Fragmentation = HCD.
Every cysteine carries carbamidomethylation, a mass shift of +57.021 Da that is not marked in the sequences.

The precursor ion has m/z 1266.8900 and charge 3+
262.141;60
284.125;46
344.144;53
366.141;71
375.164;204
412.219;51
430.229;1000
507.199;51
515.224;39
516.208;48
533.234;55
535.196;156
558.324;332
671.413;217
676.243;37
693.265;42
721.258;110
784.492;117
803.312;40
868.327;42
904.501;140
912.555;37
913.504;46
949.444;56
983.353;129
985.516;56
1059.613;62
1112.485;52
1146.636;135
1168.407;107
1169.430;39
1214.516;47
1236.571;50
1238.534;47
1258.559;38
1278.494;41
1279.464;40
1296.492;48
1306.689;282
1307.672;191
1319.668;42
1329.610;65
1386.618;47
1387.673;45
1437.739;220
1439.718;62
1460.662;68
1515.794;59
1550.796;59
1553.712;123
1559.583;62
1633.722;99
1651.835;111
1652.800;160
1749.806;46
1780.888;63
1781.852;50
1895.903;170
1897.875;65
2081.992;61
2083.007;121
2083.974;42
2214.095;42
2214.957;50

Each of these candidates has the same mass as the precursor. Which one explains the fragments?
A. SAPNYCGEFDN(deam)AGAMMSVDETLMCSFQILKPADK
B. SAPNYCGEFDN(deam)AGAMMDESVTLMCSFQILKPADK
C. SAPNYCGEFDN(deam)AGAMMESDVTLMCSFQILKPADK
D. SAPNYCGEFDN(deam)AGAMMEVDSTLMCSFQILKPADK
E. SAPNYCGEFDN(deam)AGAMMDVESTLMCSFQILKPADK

A, SAPNYCGEFDN(deam)AGAMMSVDETLMCSFQILKPADK.

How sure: 99%
Marked peaks: y4 at 430.23; y5 at 558.32; y11 at 1306.69; y12 at 1437.74; y6 at 671.41; internal PNY at 375.16; y16 at 1895.90; internal PNYC at 535.20; y10 at 1146.64; y28^2 at 1553.71; y18 M+1 at 2083.01; y7 at 784.49; y14 at 1651.84; internal PNYCGE at 721.26; y29^2 at 1633.72; y26^2 at 1460.66; y24^2 at 1329.61; y15 at 1780.89; y9 at 1059.61; y18 at 2081.99; y2 at 262.14; y13 at 1550.80; b5 at 533.23; internal VDE at 344.14; y4-H2O at 412.22; y22^2 at 1236.57; b5-NH3 at 516.21; internal PAD at 284.13; b6 at 693.27; b5-H2O at 515.22; b6-NH3 at 676.24; y8 at 912.56